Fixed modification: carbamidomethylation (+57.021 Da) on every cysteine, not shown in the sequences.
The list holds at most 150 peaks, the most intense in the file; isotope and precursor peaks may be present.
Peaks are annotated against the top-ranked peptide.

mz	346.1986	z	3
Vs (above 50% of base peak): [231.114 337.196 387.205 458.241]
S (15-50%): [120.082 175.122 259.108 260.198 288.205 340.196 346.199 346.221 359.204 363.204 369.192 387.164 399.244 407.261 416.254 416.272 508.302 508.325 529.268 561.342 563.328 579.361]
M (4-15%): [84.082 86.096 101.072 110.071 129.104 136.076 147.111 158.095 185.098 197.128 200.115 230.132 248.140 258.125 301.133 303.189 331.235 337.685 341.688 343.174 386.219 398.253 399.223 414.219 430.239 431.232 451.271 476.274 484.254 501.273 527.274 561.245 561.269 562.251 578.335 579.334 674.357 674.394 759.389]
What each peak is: y1+ = 147.111 | y2+ = 260.198 | y3+ = 407.261 | y4+ = 508.325 | y5+ = 579.361 | b3+ = 387.205 | b4+ = 458.241 | b5+ = 529.268 | y1-H2O+ = 129.104 | y5-H2O+ = 561.342 | b3-H2O+ = 369.192 | b3-H2O++ = 185.098 | b7-H2O+ = 759.389 | a3+ = 359.204 | parent-H2O+++ = 340.196 | parent+++ = 346.199 | imm(K-NH3) = 84.082 | imm(L/I) = 86.096 | imm(F) = 120.082
Sequence: RETAATFLK
Probability correct: 0.98
Formula: C46H77N13O14
Calculated mass: 1035.5713 Da
Explained intensity: 35%
Bond coverage: 6 of 8
Source protein: Nuclear protein localization protein 4 homolog (NPLOC4, Q8TAT6)
Taxon: Homo sapiens
Neutral mass: 1035.574 Da

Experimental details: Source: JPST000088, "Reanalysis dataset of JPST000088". Organism: Homo sapiens. The protease used was trypsin. The instrument was TripleTOF 5600.